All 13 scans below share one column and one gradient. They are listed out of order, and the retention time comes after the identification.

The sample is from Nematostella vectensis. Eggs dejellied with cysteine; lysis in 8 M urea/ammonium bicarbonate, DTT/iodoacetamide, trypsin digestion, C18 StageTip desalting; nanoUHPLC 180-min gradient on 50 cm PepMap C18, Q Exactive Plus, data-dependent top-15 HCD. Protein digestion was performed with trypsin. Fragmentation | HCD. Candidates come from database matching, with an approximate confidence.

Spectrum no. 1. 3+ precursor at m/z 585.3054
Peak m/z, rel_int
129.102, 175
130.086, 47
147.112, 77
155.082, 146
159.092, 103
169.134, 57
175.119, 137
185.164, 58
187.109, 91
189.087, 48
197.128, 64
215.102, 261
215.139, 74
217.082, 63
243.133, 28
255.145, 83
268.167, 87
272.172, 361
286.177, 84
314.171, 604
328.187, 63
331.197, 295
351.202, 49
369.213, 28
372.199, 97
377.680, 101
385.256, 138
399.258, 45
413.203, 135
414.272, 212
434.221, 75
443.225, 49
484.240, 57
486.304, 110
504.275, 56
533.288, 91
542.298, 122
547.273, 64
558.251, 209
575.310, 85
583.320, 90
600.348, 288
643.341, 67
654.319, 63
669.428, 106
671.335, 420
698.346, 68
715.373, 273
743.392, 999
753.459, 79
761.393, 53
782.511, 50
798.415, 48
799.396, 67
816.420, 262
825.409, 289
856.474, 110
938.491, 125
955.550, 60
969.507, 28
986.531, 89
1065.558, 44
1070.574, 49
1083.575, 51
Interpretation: KGEQDIPGLTDNTIPR
Estimated confidence: very strong
Identified fragments:
* 175.119 = y1 +R
* 272.172 = y2 +P
* 385.256 = y3 +I
* 486.304 = y4 +T
* 600.348 = y5 +N
* 715.373 = y6 +D
* 816.420 = y7 +T
* 986.531 = y9 +GL
* 1083.575 = y10 +P
* 542.298 = y10²⁺
* 443.225 = b4
* 558.251 = b5 +D
* 671.335 = b6 +I
* 825.409 = b8 +PG
* 938.491 = b9 +L
* 255.145 = y2-NH3
* 583.320 = y5-NH3
* 698.346 = y6-NH3
* 798.415 = y7-H2O
* 799.396 = y7-NH3
* 969.507 = y9-NH3
* 1065.558 = y10-H2O
* 533.288 = y10-H2O²⁺
* 643.341 = a6
* 155.082 = int(PG)
* 189.087 = int(TD-CO)
* 197.128 = int(LT-H2O)
* 215.139 = int(LT)
* 217.082 = int(TD)
* 268.167 = int(IPG)
* 369.213 = int(PGLT)
* 484.240 = int(PGLTD)
tR = 71.9 min

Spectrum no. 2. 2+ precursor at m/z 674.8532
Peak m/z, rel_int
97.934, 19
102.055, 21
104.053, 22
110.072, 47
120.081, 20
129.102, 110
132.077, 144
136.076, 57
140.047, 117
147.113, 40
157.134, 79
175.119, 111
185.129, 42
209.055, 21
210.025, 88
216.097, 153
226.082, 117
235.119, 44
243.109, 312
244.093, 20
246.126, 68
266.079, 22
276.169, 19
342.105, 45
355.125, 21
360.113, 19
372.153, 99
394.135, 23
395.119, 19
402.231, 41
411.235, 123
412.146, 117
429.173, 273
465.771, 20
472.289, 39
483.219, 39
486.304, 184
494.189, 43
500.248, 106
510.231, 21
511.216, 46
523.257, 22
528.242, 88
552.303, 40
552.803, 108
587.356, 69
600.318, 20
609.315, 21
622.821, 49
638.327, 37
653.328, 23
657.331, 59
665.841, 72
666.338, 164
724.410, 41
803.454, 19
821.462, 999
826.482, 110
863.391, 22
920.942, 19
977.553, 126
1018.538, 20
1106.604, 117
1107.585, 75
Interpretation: NQEGVPHTPLTR
Estimated confidence: very strong
Identified fragments:
* 175.119 = y1 +R
* 276.169 = y2 +T
* 486.304 = y4 +PL
* 587.356 = y5 +T
* 724.410 = y6 +H
* 821.462 = y7 +P
* 411.235 = y7²⁺
* 977.553 = y9 +GV
* 1106.604 = y10 +E
* 243.109 = b2 +NQ
* 372.153 = b3 +E
* 429.173 = b4 +G
* 528.242 = b5 +V
* 803.454 = y7-H2O
* 402.231 = y7-H2O²⁺
* 609.315 = y11-NH3²⁺
* 226.082 = b2-NH3
* 355.125 = b3-NH3
* 412.146 = b4-NH3
* 510.231 = b5-H2O
* 511.216 = b5-NH3
* 500.248 = a5
* 665.841 = p-H2O²⁺
* 666.338 = p-NH3²⁺
* 235.119 = int(PH)
* 102.055 = immonium E
* 110.072 = immonium H
tR = 51.2 min

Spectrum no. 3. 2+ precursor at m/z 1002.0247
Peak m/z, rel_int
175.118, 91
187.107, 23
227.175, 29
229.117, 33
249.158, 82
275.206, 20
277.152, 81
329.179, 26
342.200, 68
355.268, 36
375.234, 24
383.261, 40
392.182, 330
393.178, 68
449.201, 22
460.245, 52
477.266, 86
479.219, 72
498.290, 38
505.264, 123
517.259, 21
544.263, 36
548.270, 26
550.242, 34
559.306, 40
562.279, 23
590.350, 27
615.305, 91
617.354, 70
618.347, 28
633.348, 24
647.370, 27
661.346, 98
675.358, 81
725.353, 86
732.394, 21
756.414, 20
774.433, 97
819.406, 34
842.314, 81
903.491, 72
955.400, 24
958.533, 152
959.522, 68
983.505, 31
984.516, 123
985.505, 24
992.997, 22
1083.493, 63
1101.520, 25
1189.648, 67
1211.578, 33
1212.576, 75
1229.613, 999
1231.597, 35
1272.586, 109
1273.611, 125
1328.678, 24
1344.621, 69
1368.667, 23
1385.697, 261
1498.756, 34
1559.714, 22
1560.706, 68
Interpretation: LYDLLGVPQNASDNDIKK
Estimated confidence: very strong
Identified fragments:
* 275.206 = y2 +KK
* 617.354 = y5 +NDI
* 732.394 = y6 +D
* 819.406 = y7 +S
* 1229.613 = y11
* 615.305 = y11²⁺
* 1328.678 = y12 +V
* 1385.697 = y13 +G
* 277.152 = b2 +LY
* 392.182 = b3 +D
* 505.264 = b4 +L
* 618.347 = b5 +L
* 774.433 = b7 +GV
* 1211.578 = y11-H2O
* 1212.576 = y11-NH3
* 756.414 = b7-H2O
* 1368.667 = b13-H2O
* 249.158 = a2
* 477.266 = a4
* 590.350 = a5
* 227.175 = int(LL)
* 229.117 = int(DL)
* 342.200 = int(DLL)
* 383.261 = int(LLGV)
tR = 84.4 min

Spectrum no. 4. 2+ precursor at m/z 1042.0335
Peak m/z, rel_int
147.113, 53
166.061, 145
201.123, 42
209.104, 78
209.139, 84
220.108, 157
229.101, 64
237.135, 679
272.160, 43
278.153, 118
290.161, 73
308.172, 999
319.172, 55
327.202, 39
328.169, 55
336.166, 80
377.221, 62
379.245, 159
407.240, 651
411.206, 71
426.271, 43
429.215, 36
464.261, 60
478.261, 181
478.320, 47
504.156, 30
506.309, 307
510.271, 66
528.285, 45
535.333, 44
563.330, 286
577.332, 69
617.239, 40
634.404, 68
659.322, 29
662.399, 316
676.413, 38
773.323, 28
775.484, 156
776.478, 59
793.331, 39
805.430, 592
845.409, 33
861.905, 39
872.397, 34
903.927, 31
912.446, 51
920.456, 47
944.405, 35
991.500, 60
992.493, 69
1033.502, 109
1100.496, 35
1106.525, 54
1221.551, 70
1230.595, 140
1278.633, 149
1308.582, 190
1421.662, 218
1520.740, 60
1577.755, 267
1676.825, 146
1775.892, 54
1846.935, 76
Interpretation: VHAVVGVLSDDADPMVTVMK
Estimated confidence: very strong
Identified fragments:
* 147.113 = y1 +K
* 278.153 = y2 +M
* 377.221 = y3 +V
* 577.332 = y5 +VT
* 805.430 = y7 +PM
* 920.456 = y8 +D
* 991.500 = y9 +A
* 1106.525 = y10 +D
* 1221.551 = y11 +D
* 1308.582 = y12 +S
* 1421.662 = y13 +L
* 1520.740 = y14 +V
* 1577.755 = y15 +G
* 1676.825 = y16 +V
* 1775.892 = y17 +V
* 1846.935 = y18 +A
* 992.493 = y19²⁺ +H
* 237.135 = b2 +VH
* 308.172 = b3 +A
* 407.240 = b4 +V
* 506.309 = b5 +V
* 563.330 = b6 +G
* 662.399 = b7 +V
* 775.484 = b8 +L
* 1278.633 = b13
* 290.161 = b3-H2O
* 209.139 = a2
* 379.245 = a4
* 535.333 = a6
* 634.404 = a7
* 201.123 = int(LS)
* 209.104 = int(HA)
* 229.101 = int(PM)
* 327.202 = int(AVVG)
* 328.169 = int(PMV)
* 429.215 = int(PMVT)
* 528.285 = int(PMVTV)
* 659.322 = int(PMVTVM)
tR = 96.0 min

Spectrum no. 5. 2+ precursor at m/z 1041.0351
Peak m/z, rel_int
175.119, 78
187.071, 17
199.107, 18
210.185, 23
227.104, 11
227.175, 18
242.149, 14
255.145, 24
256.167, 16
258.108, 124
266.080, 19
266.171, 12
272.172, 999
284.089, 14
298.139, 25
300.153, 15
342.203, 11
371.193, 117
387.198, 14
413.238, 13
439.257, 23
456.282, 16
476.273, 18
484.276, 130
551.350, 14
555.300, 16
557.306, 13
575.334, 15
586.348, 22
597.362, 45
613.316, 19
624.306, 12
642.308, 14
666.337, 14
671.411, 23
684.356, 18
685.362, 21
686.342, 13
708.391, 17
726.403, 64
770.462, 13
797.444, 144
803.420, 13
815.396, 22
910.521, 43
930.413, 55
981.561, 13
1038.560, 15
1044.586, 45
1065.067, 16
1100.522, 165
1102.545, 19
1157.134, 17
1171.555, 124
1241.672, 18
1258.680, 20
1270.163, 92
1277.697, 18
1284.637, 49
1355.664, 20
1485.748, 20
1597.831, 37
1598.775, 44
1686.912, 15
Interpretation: DAALLLEAIAGLDEEGLDPR
Estimated confidence: strong
Identified fragments:
* 175.119 = y1 +R
* 272.172 = y2 +P
* 387.198 = y3 +D
* 557.306 = y5 +GL
* 686.342 = y6 +E
* 815.396 = y7 +E
* 930.413 = y8 +D
* 1100.522 = y10 +GL
* 1171.555 = y11 +A
* 1284.637 = y12 +I
* 1355.664 = y13 +A
* 187.071 = b2 +DA
* 258.108 = b3 +A
* 371.193 = b4 +L
* 484.276 = b5 +L
* 597.362 = b6 +L
* 726.403 = b7 +E
* 797.444 = b8 +A
* 910.521 = b9 +I
* 981.561 = b10 +A
* 255.145 = y2-NH3
* 708.391 = b7-H2O
* 456.282 = a5
* 227.175 = int(LL)
* 242.149 = int(IAG)
* 256.167 = int(AAL)
* 300.153 = int(EGL)
tR = 163.3 min

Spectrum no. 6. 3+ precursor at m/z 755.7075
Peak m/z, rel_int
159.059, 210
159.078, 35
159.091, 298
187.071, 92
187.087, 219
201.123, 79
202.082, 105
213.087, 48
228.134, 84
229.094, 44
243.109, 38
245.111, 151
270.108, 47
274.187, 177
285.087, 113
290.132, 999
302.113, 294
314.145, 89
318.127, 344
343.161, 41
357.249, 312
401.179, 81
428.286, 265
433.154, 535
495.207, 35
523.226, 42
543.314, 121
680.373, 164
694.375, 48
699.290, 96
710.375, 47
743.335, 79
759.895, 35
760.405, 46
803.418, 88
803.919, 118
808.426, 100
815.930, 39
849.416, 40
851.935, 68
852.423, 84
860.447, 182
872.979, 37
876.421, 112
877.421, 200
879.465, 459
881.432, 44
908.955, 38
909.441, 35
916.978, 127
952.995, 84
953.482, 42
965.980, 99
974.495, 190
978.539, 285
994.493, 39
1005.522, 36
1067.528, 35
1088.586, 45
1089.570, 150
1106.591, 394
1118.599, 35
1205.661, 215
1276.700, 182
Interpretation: MWDLNSNQAVQVAQHDAPIK
Estimated confidence: very strong
Identified fragments:
* 357.249 = y3 +PIK
* 428.286 = y4 +A
* 543.314 = y5 +D
* 680.373 = y6 +H
* 808.426 = y7 +Q
* 879.465 = y8 +A
* 978.539 = y9 +V
* 1106.591 = y10 +Q
* 1205.661 = y11 +V
* 1276.700 = y12 +A
* 759.895 = y14²⁺ +NQ
* 803.418 = y15²⁺ +S
* 860.447 = y16²⁺ +N
* 916.978 = y17²⁺ +L
* 974.495 = y18²⁺ +D
* 1067.528 = y19²⁺ +W
* 318.127 = b2 +MW
* 433.154 = b3 +D
* 1088.586 = y10-H2O
* 1089.570 = y10-NH3
* 694.375 = y13-NH3²⁺
* 851.935 = y16-NH3²⁺
* 965.980 = y18-NH3²⁺
* 290.132 = a2
* 159.078 = int(DA-CO)
* 187.071 = int(DA)
* 202.082 = int(NS)
* 228.134 = int(LN)
* 243.109 = int(NQ)
* 302.113 = int(WD)
* 314.145 = int(NQA)
* 343.161 = int(DLN)
* 401.179 = int(SNQA)
* 159.091 = immonium W
* 803.919 = y15²⁺+i
tR = 90.5 min

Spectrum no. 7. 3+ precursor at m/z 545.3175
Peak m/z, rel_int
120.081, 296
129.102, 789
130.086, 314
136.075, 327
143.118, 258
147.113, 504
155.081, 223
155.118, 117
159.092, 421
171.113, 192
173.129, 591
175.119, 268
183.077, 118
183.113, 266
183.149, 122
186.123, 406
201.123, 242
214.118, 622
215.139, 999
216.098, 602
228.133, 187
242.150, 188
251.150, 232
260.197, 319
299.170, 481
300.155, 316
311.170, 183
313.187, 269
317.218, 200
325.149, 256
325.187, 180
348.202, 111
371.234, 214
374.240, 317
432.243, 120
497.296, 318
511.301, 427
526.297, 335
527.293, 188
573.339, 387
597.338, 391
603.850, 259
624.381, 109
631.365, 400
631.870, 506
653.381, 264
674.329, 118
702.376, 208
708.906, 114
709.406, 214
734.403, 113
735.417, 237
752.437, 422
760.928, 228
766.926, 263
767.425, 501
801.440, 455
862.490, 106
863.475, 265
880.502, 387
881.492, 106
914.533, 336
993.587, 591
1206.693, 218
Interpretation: LSQVNVLQQLHNLK
Estimated confidence: very strong
Identified fragments:
* 147.113 = y1 +K
* 260.197 = y2 +L
* 374.240 = y3 +N
* 511.301 = y4 +H
* 624.381 = y5 +L
* 752.437 = y6 +Q
* 880.502 = y7 +Q
* 993.587 = y8 +L
* 497.296 = y8²⁺
* 1206.693 = y10 +NV
* 603.850 = y10²⁺
* 653.381 = y11²⁺ +V
* 760.928 = y13²⁺ +SQ
* 201.123 = b2 +LS
* 129.102 = y1-H2O
* 130.086 = y1-NH3
* 735.417 = y6-NH3
* 863.475 = y7-NH3
* 432.243 = y7-NH3²⁺
* 708.906 = y12-NH3²⁺
* 183.113 = b2-H2O
* 311.170 = b3-H2O
* 173.129 = a2
* 313.187 = int(VNV)
tR = 86.6 min

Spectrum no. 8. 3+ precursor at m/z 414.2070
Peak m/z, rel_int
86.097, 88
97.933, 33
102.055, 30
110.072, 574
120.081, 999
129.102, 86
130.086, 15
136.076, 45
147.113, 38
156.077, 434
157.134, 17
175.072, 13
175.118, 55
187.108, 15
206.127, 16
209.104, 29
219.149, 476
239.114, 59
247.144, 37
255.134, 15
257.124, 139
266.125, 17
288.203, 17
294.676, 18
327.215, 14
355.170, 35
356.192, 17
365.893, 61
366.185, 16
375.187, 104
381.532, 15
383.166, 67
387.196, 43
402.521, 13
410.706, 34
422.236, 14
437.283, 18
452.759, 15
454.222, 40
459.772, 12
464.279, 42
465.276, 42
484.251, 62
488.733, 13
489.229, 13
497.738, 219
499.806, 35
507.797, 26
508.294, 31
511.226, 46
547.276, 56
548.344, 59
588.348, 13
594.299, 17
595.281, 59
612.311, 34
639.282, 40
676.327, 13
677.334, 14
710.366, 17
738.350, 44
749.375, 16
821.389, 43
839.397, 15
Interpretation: FVSSAHQGAVTH
Estimated confidence: very strong
Identified fragments:
* 156.077 = y1 +H
* 257.124 = y2 +T
* 356.192 = y3 +V
* 484.251 = y5 +GA
* 612.311 = y6 +Q
* 749.375 = y7 +H
* 375.187 = y7²⁺
* 410.706 = y8²⁺ +A
* 454.222 = y9²⁺ +S
* 497.738 = y10²⁺ +S
* 547.276 = y11²⁺ +V
* 247.144 = b2 +FV
* 239.114 = y2-H2O
* 594.299 = y6-H2O
* 595.281 = y6-NH3
* 366.185 = y7-H2O²⁺
* 488.733 = y10-H2O²⁺
* 489.229 = y10-NH3²⁺
* 219.149 = a2
* 175.072 = int(SS)
* 187.108 = int(VS)
* 209.104 = int(AH)
* 266.125 = int(HQ)
* 383.166 = int(SSAH)
* 110.072 = immonium H
* 120.081 = immonium F
tR = 45.3 min

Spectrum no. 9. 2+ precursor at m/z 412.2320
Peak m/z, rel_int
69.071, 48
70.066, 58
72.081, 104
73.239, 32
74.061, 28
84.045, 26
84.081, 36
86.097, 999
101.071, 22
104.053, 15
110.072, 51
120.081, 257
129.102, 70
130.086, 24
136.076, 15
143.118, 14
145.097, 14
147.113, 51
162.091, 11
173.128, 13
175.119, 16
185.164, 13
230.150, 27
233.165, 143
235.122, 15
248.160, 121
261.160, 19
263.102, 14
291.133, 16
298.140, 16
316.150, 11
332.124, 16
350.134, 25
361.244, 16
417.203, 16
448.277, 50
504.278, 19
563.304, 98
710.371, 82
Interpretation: IFDSITK
Estimated confidence: very strong
Identified fragments:
* 147.113 = y1 +K
* 248.160 = y2 +T
* 361.244 = y3 +I
* 448.277 = y4 +S
* 563.304 = y5 +D
* 710.371 = y6 +F
* 261.160 = b2 +IF
* 129.102 = y1-H2O
* 130.086 = y1-NH3
* 230.150 = y2-H2O
* 233.165 = a2
* 263.102 = int(FD)
* 298.140 = int(DSI-H2O)
* 316.150 = int(DSI)
* 332.124 = int(FDS-H2O)
* 350.134 = int(FDS)
* 74.061 = immonium T
* 84.081 = immonium K-NH3
* 86.097 = immonium L/I
* 120.081 = immonium F
tR = 61.4 min

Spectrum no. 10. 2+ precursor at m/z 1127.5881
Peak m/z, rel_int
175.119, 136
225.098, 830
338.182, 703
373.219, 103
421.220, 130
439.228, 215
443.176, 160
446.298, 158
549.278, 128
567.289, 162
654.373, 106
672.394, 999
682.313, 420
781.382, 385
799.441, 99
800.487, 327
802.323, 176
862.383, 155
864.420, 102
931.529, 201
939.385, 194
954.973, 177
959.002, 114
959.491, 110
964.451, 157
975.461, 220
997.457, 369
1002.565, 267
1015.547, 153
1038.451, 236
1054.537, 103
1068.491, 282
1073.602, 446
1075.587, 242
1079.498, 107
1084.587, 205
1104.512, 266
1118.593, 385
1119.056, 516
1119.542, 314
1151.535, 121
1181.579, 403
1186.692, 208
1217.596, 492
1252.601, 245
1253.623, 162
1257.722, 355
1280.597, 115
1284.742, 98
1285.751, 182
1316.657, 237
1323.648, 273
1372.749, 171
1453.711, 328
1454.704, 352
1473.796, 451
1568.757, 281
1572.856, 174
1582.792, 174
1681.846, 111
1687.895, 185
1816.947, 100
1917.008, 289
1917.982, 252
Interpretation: SHLTQDVTDAIAAMKPESVLK
Estimated confidence: very strong
Identified fragments:
* 446.298 = y4
* 672.394 = y6 +PE
* 800.487 = y7 +K
* 931.529 = y8 +M
* 1002.565 = y9 +A
* 1073.602 = y10 +A
* 1186.692 = y11 +I
* 1257.722 = y12 +A
* 1372.749 = y13 +D
* 1473.796 = y14 +T
* 1572.856 = y15 +V
* 1687.895 = y16 +D
* 1917.008 = y18 +TQ
* 959.002 = y18²⁺
* 1015.547 = y19²⁺ +L
* 225.098 = b2 +SH
* 338.182 = b3 +L
* 439.228 = b4 +T
* 567.289 = b5 +Q
* 682.313 = b6 +D
* 781.382 = b7 +V
* 997.457 = b9 +TD
* 1068.491 = b10 +A
* 1181.579 = b11 +I
* 1252.601 = b12 +A
* 1323.648 = b13 +A
* 1454.704 = b14 +M
* 1582.792 = b15 +K
* 1054.537 = b20²⁺
* 654.373 = y6-H2O
* 421.220 = b4-H2O
* 549.278 = b5-H2O
* 864.420 = b8-H2O
* 1118.593 = p-H2O²⁺
tR = 102.3 min

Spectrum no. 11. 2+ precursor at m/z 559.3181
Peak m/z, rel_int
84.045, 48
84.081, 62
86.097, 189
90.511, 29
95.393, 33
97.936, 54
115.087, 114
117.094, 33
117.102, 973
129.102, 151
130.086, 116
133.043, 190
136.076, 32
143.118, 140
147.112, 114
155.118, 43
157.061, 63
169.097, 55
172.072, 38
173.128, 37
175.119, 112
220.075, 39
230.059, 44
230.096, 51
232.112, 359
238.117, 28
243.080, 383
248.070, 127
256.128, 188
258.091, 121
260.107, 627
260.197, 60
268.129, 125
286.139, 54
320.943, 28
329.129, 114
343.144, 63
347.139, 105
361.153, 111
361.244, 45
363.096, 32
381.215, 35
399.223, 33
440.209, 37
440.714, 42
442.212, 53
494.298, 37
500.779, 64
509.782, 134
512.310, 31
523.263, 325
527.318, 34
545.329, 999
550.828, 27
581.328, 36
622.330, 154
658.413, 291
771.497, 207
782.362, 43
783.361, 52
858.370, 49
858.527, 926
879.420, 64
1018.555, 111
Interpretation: VC(+57.02)SILPSTIK
Estimated confidence: very strong
Identified fragments:
* 147.112 = y1 +K
* 260.197 = y2 +I
* 361.244 = y3 +T
* 545.329 = y5 +PS
* 658.413 = y6 +L
* 771.497 = y7 +I
* 858.527 = y8 +S
* 1018.555 = y9 +C(+57.02)
* 509.782 = y9²⁺
* 260.107 = b2 +VC(+57.02)
* 347.139 = b3 +S
* 129.102 = y1-H2O
* 130.086 = y1-NH3
* 527.318 = y5-H2O
* 500.779 = y9-H2O²⁺
* 329.129 = b3-H2O
* 442.212 = b4-H2O
* 232.112 = a2
* 220.075 = int(C(+57.02)S-CO)
* 230.059 = int(C(+57.02)S-H2O)
* 248.070 = int(C(+57.02)S)
* 268.129 = int(PST-H2O)
* 286.139 = int(PST)
* 343.144 = int(C(+57.02)SI-H2O)
* 361.153 = int(C(+57.02)SI)
* 399.223 = int(LPST)
* 84.081 = immonium K-NH3
* 86.097 = immonium L/I
* 133.043 = immonium C(cam)
tR = 72.7 min

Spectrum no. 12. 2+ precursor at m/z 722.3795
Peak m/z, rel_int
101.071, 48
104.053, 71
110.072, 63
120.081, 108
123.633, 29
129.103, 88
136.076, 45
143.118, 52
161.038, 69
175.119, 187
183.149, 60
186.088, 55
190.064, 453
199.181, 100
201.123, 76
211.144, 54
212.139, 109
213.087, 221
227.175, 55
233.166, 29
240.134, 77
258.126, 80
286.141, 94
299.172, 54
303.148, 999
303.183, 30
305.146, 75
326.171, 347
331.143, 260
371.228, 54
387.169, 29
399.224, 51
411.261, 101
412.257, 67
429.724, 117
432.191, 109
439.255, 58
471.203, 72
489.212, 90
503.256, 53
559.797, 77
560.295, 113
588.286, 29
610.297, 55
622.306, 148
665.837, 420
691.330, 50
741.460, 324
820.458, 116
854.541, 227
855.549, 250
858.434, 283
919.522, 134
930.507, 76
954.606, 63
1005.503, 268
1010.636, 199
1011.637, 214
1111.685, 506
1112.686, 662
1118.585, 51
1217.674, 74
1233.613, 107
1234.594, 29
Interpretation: LPDIFHVNWFR
Estimated confidence: very strong
Identified fragments:
* 175.119 = y1 +R
* 622.306 = y4 +NWF
* 858.434 = y6 +HV
* 429.724 = y6²⁺
* 1005.503 = y7 +F
* 503.256 = y7²⁺
* 1118.585 = y8 +I
* 559.797 = y8²⁺
* 1233.613 = y9 +D
* 665.837 = y10²⁺ +P
* 211.144 = b2 +LP
* 326.171 = b3 +D
* 439.255 = b4 +I
* 183.149 = a2
* 411.261 = a4
* 610.297 = int(PDIFH)
* 110.072 = immonium H
* 120.081 = immonium F
tR = 120.6 min

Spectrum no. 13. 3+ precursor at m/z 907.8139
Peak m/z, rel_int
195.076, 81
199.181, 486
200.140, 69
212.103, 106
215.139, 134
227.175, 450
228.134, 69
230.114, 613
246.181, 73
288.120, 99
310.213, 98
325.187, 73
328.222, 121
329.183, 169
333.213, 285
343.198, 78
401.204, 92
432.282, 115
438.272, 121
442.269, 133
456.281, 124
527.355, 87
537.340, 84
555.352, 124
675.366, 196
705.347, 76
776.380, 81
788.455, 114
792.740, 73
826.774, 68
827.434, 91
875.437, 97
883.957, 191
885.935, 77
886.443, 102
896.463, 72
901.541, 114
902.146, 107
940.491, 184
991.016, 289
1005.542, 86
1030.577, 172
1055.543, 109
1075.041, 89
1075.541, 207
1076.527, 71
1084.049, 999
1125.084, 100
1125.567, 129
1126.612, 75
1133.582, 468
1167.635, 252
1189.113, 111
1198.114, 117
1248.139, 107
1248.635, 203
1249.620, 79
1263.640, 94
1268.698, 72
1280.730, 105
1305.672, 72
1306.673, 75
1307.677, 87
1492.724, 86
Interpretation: LLTQVGETLNDEQLHELINEVSVK
Estimated confidence: very strong
Identified fragments:
* 246.181 = y2 +VK
* 333.213 = y3 +S
* 432.282 = y4 +V
* 675.366 = y6 +NE
* 788.455 = y7 +I
* 901.541 = y8 +L
* 1030.577 = y9 +E
* 1167.635 = y10 +H
* 1280.730 = y11 +L
* 883.957 = y15²⁺
* 940.491 = y16²⁺ +L
* 991.016 = y17²⁺ +T
* 1055.543 = y18²⁺ +E
* 1084.049 = y19²⁺ +G
* 1133.582 = y20²⁺ +V
* 1248.139 = y22²⁺ +TQ
* 227.175 = b2 +LL
* 328.222 = b3 +T
* 456.281 = b4 +Q
* 555.352 = b5 +V
* 329.183 = y6-H2O²⁺
* 442.269 = y8-H2O²⁺
* 875.437 = y15-NH3²⁺
* 1075.041 = y19-H2O²⁺
* 1075.541 = y19-NH3²⁺
* 310.213 = b3-H2O
* 438.272 = b4-H2O
* 537.340 = b5-H2O
* 199.181 = a2
* 527.355 = a5
* 902.146 = p-NH3³⁺
* 200.140 = int(QV-CO)
* 212.103 = int(TQ-H2O)
* 215.139 = int(LT)
* 228.134 = int(QV)
* 230.114 = int(TQ)
* 288.120 = int(GET)
* 325.187 = int(LTQ-H2O)
* 343.198 = int(LTQ)
* 401.204 = int(GETL)
* 1248.635 = y22²⁺+i
tR = 122.0 min